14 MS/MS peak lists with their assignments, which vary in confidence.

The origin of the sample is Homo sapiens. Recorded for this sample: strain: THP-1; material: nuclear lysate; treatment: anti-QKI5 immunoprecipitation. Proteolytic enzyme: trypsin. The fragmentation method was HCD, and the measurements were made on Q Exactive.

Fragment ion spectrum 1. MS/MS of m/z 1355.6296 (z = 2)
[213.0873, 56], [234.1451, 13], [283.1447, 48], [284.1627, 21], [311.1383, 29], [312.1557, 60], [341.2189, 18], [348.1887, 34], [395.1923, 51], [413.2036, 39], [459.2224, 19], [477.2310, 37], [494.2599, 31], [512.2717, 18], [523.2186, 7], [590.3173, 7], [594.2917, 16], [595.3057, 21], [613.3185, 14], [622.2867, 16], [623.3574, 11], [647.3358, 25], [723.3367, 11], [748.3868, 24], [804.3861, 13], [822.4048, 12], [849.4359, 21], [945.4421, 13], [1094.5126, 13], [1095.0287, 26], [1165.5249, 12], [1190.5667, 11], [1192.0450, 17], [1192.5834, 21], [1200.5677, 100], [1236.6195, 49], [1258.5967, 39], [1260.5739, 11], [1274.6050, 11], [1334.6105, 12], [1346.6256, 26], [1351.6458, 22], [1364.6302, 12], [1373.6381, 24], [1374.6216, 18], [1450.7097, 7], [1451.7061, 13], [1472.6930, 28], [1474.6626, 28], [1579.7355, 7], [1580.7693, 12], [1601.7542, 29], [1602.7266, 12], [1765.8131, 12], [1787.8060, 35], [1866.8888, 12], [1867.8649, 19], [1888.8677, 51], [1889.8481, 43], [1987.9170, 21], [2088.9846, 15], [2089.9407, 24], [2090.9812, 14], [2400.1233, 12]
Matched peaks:
ion	m/z
y22(2+)	1200.5677
int PDV	312.1557
int PD	213.0873
y17	1888.8677
y12	1236.6195
a2	283.1447
int PDVT	413.2036
y4	477.2310
y16	1787.8060
y3	348.1887
b2	311.1383
y15	1601.7542
b12	1474.6626
prec-H2O(2+)	1346.6256
y6	647.3358
y7	748.3868
y13	1351.6458
y18	1987.9170
y8	849.4359
y4-H2O	459.2224
int PDVTV	512.2717
y22-NH3(2+)	1192.0450
a5	594.2917
b5	622.2867
y19	2088.9846
int PDVTVT	613.3185
b7-H2O	804.3861
y2	234.1451
y20(2+)	1094.5126
b7	822.4048
y22	2400.1233
y13-NH3	1334.6105
b6	723.3367
b10	1260.5739
b4	523.2186
y14	1450.7097
y5	590.3173
Putative peptide: YFPDVTVTWEVDGTTQTTGIENSK plus a sodium ion in place of a proton (+21.982 Da), site not determined
Certainty: 90%
Other candidates: none

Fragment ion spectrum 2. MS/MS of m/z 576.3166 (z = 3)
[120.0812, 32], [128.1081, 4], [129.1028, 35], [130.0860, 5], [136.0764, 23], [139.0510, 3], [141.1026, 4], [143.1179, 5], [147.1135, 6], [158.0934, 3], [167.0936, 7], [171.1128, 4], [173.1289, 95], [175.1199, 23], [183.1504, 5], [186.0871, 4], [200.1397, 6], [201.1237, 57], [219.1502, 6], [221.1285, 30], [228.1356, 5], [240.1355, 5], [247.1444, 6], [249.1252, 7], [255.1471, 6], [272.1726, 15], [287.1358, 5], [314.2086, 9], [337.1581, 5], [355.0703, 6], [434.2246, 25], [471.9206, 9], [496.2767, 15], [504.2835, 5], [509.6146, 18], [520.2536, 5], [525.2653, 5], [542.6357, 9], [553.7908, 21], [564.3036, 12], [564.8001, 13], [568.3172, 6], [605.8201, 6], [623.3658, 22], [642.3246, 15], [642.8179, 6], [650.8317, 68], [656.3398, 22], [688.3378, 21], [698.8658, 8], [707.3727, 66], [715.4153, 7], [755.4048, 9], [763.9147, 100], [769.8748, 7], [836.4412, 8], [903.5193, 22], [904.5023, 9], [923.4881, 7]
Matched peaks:
ion	m/z
y12(2+)	763.9147
a2	173.1289
y10(2+)	650.8317
y11(2+)	707.3727
b2	201.1237
y1	175.1199
y5	623.3658
y9(2+)	553.7908
y12(3+)	509.6146
y2	272.1726
y8(2+)	496.2767
y11(3+)	471.9206
b3	314.2086
y13(3+)	542.6357
y12-NH3(2+)	755.4048
y11-NH3(2+)	698.8658
y2-NH3	255.1471
y1-NH3	158.0934
Putative peptide: TVIIH[+57.0215]DRPDITHPR
Certainty: 75%
Other candidates: none

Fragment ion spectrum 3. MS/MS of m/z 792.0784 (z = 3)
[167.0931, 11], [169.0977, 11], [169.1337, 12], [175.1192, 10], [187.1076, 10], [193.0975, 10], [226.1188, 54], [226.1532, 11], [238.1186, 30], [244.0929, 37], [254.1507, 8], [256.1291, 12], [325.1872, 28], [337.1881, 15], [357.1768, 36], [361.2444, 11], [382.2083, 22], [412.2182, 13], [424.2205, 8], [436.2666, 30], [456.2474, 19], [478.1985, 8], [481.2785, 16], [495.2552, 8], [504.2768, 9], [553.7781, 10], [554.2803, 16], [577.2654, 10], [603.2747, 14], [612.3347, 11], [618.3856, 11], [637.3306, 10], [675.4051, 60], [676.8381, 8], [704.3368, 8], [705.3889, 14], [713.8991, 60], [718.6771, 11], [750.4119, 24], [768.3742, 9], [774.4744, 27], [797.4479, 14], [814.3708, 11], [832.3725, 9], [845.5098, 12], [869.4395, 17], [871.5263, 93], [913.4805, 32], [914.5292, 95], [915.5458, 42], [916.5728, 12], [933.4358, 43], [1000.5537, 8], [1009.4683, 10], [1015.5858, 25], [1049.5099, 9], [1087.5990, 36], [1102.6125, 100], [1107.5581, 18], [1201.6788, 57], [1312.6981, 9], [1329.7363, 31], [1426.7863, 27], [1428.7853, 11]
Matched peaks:
ion	m/z
y9	871.5263
y7	675.4051
b8	933.4358
b2	244.0929
y11	1087.5990
b3	357.1768
int PAS-H2O	238.1186
y9(2+)	436.2666
y8	774.4744
b4	456.2474
b8-CH4SO	869.4395
b5	603.2747
int PVGGT	412.2182
int PAS	256.1291
y3	361.2444
y6	618.3856
b7-H2O	814.3708
int PVG	254.1507
b6	704.3368
int M[+15.9949]TQT	478.1985
Putative peptide: [+57.0215]-ADIVM[+15.9949]TQTPASVSEPVGGTVTIK
Certainty: 75%
Other candidates: none

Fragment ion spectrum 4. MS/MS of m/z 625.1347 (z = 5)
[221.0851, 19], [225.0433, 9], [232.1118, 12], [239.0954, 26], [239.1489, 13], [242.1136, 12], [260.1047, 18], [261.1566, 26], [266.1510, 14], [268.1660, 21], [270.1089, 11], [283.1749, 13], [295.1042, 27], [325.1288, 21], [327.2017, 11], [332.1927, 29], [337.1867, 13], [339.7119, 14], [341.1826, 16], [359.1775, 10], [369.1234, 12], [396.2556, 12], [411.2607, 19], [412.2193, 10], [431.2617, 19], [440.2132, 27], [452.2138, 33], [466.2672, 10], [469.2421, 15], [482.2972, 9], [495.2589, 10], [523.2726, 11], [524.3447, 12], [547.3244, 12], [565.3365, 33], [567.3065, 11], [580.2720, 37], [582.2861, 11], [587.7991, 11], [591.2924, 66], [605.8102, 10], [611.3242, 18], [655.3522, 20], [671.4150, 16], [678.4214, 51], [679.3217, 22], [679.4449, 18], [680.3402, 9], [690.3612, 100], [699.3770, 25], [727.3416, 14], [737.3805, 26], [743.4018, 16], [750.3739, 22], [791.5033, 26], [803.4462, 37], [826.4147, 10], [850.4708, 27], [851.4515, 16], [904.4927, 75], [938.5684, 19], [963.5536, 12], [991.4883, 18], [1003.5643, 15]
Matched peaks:
ion	m/z
y6	690.3612
y8	904.4927
y5	591.2924
y7	803.4462
int PPAADQ	580.2720
int PPAAD	452.2138
int PVAPTV	565.3365
y3	332.1927
b8	850.4708
b4	440.2132
b7	737.3805
y2	261.1566
int PVA	268.1660
int PTVL	411.2607
y4	431.2617
int PTVLIF	671.4150
a3	341.1826
y9	1003.5643
int PPA	266.1510
int PPAA	337.1867
a2	242.1136
int PTVLI	524.3447
b9	963.5536
int PAADQV	582.2861
b2	270.1089
int VC[+57.0215]V	359.1775
int PVAPT	466.2672
a4	412.2193
Putative peptide: [+57.0215]-DPVAPTVLIFPPAADQVATGTVTIVC[+57.0215]VANK
Certainty: 25%
Other candidates: D[+57.0215]PVAPTVLIFPPAADQVATGTVTIVC[+57.0215]VANK 10%
The site of the modification is ambiguous.

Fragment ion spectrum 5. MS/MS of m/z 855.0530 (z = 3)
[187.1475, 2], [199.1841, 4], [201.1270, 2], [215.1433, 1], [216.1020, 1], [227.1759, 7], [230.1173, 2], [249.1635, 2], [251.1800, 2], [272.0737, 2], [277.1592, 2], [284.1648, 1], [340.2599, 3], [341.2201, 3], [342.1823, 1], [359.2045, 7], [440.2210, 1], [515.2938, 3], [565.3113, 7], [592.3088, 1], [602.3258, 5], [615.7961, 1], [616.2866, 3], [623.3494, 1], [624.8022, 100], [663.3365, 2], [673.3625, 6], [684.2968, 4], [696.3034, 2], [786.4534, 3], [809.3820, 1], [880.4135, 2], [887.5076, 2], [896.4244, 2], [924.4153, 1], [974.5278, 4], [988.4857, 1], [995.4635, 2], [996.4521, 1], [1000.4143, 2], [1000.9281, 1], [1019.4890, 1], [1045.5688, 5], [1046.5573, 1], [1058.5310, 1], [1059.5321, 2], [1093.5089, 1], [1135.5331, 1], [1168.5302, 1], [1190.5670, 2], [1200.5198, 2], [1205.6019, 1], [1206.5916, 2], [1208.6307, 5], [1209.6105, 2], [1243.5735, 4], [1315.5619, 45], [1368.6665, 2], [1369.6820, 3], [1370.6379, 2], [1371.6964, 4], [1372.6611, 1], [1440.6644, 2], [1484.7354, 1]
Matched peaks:
ion	m/z
y11(2+)	624.8022
b12	1315.5619
y5	565.3113
int PRDAED	684.2968
y11-NH3(2+)	616.2866
y8	880.4135
a9	896.4244
b11	1200.5198
int PPF	342.1823
y11-H2O(2+)	615.7961
b9	924.4153
y7	809.3820
Putative peptide: GGPPFAFVEFEDPRDAEDAVYGR and a sodium ion in place of a proton (+21.982 Da), position not fixed by the fragments
Certainty: 40%
Other candidates: none

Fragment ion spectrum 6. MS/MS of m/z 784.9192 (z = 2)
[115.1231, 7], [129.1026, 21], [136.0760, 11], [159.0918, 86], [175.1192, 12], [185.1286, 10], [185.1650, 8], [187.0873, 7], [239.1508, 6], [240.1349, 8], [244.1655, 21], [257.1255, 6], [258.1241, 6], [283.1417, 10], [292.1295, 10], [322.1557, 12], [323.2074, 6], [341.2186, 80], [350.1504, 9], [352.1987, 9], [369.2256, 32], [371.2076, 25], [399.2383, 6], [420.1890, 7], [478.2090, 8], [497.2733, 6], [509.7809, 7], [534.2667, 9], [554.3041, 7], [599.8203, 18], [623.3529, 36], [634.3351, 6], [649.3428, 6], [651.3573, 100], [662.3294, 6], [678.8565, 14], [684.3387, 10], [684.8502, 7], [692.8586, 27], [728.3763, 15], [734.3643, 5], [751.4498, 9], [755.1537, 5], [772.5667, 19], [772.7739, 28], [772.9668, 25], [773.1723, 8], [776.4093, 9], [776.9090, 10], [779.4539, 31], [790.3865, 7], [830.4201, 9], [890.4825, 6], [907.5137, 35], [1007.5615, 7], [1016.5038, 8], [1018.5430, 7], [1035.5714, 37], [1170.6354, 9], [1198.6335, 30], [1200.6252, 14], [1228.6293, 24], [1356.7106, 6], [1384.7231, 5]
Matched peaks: no assignments
Putative peptide: none found

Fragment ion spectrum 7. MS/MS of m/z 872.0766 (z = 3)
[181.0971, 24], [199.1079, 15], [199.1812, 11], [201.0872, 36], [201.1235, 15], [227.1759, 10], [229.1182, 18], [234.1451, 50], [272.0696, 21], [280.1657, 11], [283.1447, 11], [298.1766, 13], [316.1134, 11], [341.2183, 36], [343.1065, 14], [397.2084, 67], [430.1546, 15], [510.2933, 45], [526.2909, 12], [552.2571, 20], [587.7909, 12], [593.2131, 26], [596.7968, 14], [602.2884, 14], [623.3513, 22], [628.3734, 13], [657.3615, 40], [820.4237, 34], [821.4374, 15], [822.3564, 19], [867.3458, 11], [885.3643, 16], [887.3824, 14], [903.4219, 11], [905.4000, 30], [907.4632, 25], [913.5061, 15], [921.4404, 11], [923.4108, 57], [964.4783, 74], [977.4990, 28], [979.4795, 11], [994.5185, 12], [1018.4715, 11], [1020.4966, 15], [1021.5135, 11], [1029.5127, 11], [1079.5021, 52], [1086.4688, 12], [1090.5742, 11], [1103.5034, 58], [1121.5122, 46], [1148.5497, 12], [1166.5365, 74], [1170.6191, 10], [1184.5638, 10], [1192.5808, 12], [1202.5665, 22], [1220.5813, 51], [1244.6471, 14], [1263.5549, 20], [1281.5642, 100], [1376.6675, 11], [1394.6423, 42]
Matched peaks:
ion	m/z
b8	923.4108
b2	201.0872
b8-H2O	905.4000
b5	593.2131
b7	822.3564
b4	430.1546
b3	316.1134
Putative peptide: AEDNYKTTPAVLDSDGSYFLYN[+0.9840]K at M+2
Certainty: 30%
Other candidates: AEDNYKTTPAVLDSDGSYFLYNK at M+3 25%
Deamidation and a 13C precursor both add about 1 Da.

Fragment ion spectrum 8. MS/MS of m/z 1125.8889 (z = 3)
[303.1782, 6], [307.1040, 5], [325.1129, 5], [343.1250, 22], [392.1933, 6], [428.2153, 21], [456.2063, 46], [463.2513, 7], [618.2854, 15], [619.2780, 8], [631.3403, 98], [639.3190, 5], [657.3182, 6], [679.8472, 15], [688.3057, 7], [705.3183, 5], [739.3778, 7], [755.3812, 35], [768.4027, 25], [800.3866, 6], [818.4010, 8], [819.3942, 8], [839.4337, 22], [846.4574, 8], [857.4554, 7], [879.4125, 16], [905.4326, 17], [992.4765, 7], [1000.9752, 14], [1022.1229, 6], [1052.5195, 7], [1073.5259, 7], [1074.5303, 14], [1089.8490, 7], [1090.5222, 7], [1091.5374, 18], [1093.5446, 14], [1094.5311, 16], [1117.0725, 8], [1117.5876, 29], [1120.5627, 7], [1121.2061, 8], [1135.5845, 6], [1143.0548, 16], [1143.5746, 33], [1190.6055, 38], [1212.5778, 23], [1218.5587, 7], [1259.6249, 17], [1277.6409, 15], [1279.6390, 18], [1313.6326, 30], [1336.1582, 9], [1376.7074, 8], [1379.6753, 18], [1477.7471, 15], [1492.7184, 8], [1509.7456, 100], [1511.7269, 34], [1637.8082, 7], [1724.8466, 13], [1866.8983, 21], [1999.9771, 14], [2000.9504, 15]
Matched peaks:
ion	m/z
y14	1509.7456
y6	631.3403
b5-NH3	456.2063
b12	1190.6055
y14(2+)	755.3812
y12	1313.6326
y7	768.4027
y11	1212.5778
b4-NH3	343.1250
y8	839.4337
b19	1866.8983
b11	1091.5374
y25(2+)	1279.6390
b9	905.4326
b13-H2O	1259.6249
y22(2+)	1143.0548
b15	1477.7471
b6-H2O	618.2854
b13	1277.6409
b11-NH3	1074.5303
y19	1999.9771
y21(2+)	1093.5446
y16	1724.8466
y26(2+)	1336.1582
y14-NH3	1492.7184
b8	818.4010
b14	1376.7074
b6-NH3	619.2780
y15(2+)	819.3942
y15	1637.8082
b11-H2O	1073.5259
b10	992.4765
y4	463.2513
b7-NH3	688.3057
b8-H2O	800.3866
y12(2+)	657.3182
b7	705.3183
Putative peptide: QSSGLYS[-18.0106]LSSVVSVTSSSQPVTC[+57.0215]NVAHPATNTK
Certainty: 80%
Other candidates: none

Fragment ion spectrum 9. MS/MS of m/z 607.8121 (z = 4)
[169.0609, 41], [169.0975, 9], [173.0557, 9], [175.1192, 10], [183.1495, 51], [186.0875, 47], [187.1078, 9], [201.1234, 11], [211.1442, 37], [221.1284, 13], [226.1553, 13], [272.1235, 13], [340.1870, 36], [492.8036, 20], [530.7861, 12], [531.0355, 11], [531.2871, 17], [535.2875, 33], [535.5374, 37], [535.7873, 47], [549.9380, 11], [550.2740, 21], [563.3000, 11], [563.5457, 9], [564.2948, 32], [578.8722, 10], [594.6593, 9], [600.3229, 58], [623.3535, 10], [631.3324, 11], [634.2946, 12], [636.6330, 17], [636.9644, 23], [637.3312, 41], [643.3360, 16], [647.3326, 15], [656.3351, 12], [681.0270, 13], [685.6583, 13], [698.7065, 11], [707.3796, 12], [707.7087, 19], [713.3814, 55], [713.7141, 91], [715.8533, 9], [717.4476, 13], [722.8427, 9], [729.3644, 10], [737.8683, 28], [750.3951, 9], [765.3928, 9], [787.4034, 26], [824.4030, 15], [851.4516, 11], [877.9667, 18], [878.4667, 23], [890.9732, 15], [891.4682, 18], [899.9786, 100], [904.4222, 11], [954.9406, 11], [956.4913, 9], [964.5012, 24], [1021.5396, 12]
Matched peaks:
ion	m/z
b2	186.0875
y9(2+)	535.7873
b2-NH3	169.0609
y10(2+)	564.2948
b17(3+)	656.3351
y1	175.1192
Putative peptide: GQPLEPKVYTM[+57.0215]GPPREELSSR
Certainty: 15%
Other candidates: GQPLE[+57.0215]PKVYTMGPPREELSSR 10%; GQPLEPK[+57.0215]VYTMGPPREELSSR 10%
The site of the modification is ambiguous.

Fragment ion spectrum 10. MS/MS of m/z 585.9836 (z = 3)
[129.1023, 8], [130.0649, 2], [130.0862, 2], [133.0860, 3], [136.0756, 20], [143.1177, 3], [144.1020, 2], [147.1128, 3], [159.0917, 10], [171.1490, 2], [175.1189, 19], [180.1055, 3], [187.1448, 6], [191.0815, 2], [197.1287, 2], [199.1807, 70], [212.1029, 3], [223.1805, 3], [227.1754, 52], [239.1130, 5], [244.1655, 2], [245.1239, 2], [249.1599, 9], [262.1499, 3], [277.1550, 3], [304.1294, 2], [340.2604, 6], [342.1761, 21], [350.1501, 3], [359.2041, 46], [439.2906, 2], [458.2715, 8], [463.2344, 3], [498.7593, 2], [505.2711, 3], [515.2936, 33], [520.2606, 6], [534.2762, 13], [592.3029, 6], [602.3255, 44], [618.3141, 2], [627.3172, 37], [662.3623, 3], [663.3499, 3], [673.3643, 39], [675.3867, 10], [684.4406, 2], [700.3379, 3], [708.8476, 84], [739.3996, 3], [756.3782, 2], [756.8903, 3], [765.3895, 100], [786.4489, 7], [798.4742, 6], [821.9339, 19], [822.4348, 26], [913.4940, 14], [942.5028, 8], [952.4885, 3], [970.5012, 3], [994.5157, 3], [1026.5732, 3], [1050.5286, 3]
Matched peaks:
ion	m/z
y14(2+)	765.3895
y13(2+)	708.8476
a2	199.1807
b2	227.1754
y3	359.2041
y6	602.3255
y7	673.3643
y12(2+)	627.3172
y5	515.2936
y15(2+)+i	822.4348
y3-NH3	342.1761
Y immonium	136.0756
y15(2+)	821.9339
y1	175.1189
int IY-CO	249.1599
y4	458.2715
a8	942.5028
y8	786.4489
b3	340.2604
y3(2+)	180.1055
b8	970.5012
b8-H2O	952.4885
y13-NH3(2+)	700.3379
int IY	277.1550
y2	262.1499
y14-H2O(2+)	756.3782
int VP	197.1287
b6-H2O	684.4406
y2-NH3	245.1239
y12-H2O(2+)	618.3141
Putative peptide: LLIYKAS[+79.9663]TLASGVPSR
Certainty: 65%
Other candidates: LLIY[+79.9663]KASTLASGVPSR 20%; LLIYKAST[+79.9663]LASGVPSR 5%
The site of the modification is ambiguous.

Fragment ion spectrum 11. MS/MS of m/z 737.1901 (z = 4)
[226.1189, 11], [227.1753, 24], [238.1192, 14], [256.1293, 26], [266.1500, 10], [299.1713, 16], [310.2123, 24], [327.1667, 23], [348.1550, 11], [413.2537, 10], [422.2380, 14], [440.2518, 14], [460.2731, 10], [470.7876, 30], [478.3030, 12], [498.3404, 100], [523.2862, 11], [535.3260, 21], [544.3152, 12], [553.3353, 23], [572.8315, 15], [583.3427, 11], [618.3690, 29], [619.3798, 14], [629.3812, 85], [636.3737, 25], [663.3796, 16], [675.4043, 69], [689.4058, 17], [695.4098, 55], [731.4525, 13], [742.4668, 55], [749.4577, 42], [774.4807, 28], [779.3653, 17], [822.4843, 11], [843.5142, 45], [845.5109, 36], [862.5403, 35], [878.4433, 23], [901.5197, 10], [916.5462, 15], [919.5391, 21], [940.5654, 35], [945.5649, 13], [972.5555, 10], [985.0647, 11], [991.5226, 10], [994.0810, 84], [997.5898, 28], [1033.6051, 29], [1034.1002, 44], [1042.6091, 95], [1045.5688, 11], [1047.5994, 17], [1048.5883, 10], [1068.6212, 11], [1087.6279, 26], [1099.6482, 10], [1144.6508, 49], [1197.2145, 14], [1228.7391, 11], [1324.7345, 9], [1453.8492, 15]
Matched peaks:
ion	m/z
y4	498.3404
y20(2+)	1042.6091
y5	629.3812
y19(2+)	994.0810
y20(3+)	695.4098
y6	742.4668
y7	843.5142
y20-NH3(2+)	1034.1002
b8	749.4577
b9	862.5403
y8	940.5654
y8(2+)	470.7876
y20-H2O(2+)	1033.6051
y9	997.5898
int TGP	256.1293
b2	227.1753
b3-H2O	310.2123
b6	553.3353
int TGPA	327.1667
b6-H2O	535.3260
y23(2+)	1197.2145
int TGP-H2O	238.1192
b8-H2O	731.4525
int PAPVL	478.3030
int GPA	226.1189
y11(2+)	583.3427
y10	1068.6212
y17-NH3(2+)	901.5197
y7-H2O(2+)	413.2537
int PAP	266.1500
Putative peptide: IITGPAPVLPPAALR[+14.0157]TPTPAGPTIMPLIR
Certainty: 70%
Other candidates: none

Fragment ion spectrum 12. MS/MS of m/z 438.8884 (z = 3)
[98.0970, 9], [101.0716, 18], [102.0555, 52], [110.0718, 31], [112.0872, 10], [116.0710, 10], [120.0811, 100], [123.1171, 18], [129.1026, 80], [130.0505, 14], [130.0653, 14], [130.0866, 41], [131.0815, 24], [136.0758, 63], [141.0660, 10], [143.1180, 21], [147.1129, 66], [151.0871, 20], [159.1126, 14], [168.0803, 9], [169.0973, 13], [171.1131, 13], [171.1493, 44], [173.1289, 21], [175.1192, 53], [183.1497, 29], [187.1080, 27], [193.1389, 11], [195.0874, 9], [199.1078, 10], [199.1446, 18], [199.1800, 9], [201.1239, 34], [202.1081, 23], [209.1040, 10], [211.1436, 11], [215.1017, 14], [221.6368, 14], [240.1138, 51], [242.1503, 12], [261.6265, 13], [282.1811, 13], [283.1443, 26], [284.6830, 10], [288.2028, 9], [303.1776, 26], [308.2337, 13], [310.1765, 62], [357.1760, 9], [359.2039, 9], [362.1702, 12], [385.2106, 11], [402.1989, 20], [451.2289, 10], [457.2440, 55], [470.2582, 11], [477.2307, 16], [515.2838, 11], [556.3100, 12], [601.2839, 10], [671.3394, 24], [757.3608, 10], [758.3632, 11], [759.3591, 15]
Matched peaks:
ion	m/z
F immonium	120.0811
y1-H2O	129.1026
y1	147.1129
Y immonium	136.0758
y2	310.1765
y3	457.2440
E immonium	102.0555
y1-NH3	130.0866
y5	671.3394
a1	131.0815
b3	402.1989
b6	759.3591
int DVF	362.1702
y4	556.3100
b4	515.2838
Putative peptide: [+57.0215]-TKDIEDVFYK
Certainty: 65%
Other candidates: none

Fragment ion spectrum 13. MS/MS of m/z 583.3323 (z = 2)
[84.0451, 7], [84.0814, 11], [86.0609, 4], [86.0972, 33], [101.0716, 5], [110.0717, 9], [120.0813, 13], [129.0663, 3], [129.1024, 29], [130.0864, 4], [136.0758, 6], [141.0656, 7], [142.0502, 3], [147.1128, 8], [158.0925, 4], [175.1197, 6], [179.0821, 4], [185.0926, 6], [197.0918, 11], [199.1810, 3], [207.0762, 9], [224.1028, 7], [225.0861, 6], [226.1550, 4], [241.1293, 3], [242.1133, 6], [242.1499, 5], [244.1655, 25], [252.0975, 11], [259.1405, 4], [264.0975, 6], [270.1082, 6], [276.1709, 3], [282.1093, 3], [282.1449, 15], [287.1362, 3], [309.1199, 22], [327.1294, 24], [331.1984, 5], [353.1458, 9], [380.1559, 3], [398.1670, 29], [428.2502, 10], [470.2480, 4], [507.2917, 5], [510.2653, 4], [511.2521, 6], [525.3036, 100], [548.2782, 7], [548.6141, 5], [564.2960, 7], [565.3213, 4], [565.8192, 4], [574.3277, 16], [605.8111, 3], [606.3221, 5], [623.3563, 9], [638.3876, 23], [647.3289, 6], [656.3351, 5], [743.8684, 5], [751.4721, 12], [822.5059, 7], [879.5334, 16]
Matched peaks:
ion	m/z
y5	525.3036
L/I immonium	86.0972
b4-NH3	398.1670
y1-H2O	129.1024
y2	244.1655
b3-NH3	327.1294
y6	638.3876
y9	879.5334
prec-H2O(2+)	574.3277
int PPS	282.1449
y7	751.4721
K-NH3 immonium	84.0814
y4	428.2502
b6-H2O	623.3563
y1	147.1128
y8	822.5059
Q-NH3 immonium	84.0451
int PS	185.0926
b2-NH3	270.1082
b5-NH3	511.2521
y3	331.1984
Q immonium	101.0716
int GAI	242.1499
y5-H2O	507.2917
y1-NH3	130.0864
b5-H2O	510.2653
a2	259.1405
y2-H2O	226.1550
a1	158.0925
b2	287.1362
int GA	129.0663
Putative peptide: [+57.0215]-QTGAILPPSPK
Certainty: 30%
Other candidates: none

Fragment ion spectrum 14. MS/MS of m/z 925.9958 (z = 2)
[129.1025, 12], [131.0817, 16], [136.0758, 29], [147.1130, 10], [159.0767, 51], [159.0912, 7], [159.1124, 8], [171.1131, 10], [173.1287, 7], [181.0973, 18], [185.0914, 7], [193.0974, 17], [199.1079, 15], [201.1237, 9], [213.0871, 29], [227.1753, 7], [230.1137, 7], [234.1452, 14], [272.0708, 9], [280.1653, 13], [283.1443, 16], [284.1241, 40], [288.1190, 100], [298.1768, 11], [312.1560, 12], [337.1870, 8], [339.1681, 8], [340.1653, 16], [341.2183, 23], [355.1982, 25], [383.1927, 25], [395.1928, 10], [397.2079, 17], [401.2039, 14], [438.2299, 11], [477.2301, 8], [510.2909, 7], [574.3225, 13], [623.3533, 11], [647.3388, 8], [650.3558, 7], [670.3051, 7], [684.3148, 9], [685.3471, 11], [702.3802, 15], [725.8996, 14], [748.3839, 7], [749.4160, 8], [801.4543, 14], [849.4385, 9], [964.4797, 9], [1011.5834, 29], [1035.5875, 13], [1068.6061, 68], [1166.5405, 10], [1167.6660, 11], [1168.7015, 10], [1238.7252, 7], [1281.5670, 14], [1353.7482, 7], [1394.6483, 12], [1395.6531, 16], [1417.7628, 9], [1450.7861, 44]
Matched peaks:
ion	m/z
b3	288.1190
y9	1068.6061
b2	159.0767
y13	1450.7861
int PDA	284.1241
y8	1011.5834
int PD	213.0871
b4-H2O	383.1927
int IVQ	341.2183
int LPDA	397.2079
a2	131.0817
y5	702.3802
y13(2+)	725.8996
y6	801.4543
b4	401.2039
y4	574.3225
y1-H2O	129.1025
y10	1167.6660
y5-NH3	685.3471
int AV	171.1131
y1	147.1130
b7	684.3148
y12	1353.7482
y11	1238.7252
int PD-CO	185.0914
Putative peptide: SAELPDAVGPIVQLQE[+57.0215]K
Certainty: 70%
Other candidates: none